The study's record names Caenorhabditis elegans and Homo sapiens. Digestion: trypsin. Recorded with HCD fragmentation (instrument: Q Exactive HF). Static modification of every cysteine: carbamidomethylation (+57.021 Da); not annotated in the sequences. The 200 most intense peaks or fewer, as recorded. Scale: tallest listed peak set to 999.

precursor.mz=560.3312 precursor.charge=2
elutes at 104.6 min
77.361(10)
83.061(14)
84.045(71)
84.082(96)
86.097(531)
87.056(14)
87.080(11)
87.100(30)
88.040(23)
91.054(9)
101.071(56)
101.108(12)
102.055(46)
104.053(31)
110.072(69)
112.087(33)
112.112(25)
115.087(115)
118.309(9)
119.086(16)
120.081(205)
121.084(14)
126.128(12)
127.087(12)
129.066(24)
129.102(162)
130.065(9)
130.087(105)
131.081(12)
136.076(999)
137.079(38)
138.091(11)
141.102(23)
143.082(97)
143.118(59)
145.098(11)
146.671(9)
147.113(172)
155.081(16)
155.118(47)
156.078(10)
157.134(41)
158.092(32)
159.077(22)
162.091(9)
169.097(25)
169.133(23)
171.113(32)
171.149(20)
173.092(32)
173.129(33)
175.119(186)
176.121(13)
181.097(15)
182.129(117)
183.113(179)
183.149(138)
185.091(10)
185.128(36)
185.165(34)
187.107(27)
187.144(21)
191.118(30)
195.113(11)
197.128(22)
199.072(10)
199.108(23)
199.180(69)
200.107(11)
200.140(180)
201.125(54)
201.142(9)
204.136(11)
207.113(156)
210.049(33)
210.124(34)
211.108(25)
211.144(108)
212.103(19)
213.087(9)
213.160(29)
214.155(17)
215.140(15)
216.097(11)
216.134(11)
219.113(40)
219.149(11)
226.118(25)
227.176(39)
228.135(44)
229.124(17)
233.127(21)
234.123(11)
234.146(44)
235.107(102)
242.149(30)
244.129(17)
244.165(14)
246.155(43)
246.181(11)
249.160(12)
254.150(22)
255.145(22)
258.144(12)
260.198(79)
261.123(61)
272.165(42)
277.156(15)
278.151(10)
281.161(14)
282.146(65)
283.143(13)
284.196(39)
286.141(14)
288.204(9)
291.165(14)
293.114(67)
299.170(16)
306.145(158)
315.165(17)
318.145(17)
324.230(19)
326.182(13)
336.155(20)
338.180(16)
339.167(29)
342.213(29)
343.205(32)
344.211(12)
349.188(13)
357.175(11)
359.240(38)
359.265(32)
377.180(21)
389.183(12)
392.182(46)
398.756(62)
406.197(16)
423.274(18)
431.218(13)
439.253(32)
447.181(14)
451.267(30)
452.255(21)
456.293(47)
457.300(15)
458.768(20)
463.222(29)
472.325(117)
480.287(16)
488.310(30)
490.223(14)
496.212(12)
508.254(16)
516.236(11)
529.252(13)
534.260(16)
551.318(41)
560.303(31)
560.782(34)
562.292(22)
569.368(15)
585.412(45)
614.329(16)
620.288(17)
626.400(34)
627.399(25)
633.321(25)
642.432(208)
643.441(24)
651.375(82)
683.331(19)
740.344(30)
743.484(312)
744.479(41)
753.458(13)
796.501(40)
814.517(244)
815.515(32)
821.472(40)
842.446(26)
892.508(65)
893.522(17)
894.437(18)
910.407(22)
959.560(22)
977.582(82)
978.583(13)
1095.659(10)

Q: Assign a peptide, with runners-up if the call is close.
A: {"AAYATGLLLAR": "high"}

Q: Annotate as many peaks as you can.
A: 86.097 [immonium L/I], 87.100 [immonium L/I iso1], 112.087 [immonium R-NH3], 115.087 [a2+], 131.081 [TG-CO internal], 136.076 [immonium Y], 137.079 [immonium Y iso1], 143.082 [b2+], 143.118 [GL-CO internal], 145.098 [AT-CO internal], 155.081 [AT-H2O internal], 157.134 [LA-CO internal], 158.092 [y1-NH3+], 159.077 [TG internal], 171.113 [GL internal], 173.092 [AT internal], 175.119 [y1+], 176.121 [y1+ iso1], 185.128 [LA internal], 199.180 [LL-CO internal], 207.113 [AY-CO internal], 227.176 [LL internal], 235.107 [AY internal], 246.155 [y2+], 278.151 [a3+], 284.196 [GLL internal], 306.145 [b3+], 318.145 [YAT-H2O internal], 336.155 [YAT internal], 342.213 [y3-NH3+], 349.188 [a4+], 359.240 [y3+], 377.180 [b4+], 398.756 [y8-H2O++], 472.325 [y4+], 480.287 [y9-H2O++], 551.318 [p-H2O++], 585.412 [y5+], 642.432 [y6+], 643.441 [y6+ iso1], 743.484 [y7+], 796.501 [y8-H2O+], 814.517 [y8+], 815.515 [y8+ iso1], 959.560 [y9-H2O+], 977.582 [y9+], 978.583 [y9+ iso1]